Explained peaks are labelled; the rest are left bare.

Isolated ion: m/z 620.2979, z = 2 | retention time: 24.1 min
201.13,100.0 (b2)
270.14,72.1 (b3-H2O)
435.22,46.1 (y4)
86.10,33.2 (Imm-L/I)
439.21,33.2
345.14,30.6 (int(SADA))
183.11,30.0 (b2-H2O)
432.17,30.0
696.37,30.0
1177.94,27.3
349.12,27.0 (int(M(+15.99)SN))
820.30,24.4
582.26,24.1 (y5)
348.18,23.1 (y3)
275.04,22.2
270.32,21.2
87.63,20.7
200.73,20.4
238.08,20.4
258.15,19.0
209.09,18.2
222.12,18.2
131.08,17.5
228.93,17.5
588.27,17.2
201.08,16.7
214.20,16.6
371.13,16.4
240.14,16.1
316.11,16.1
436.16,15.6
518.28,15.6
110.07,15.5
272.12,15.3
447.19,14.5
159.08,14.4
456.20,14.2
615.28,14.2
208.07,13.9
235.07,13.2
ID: LSSADAIM(+15.99)SNSK 60%
Observed mass: 1238.581 Da

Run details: Sample details: extract: tryptic peptide digest. Digestion of the proteins employed trypsin. Data acquired on timsTOF HT.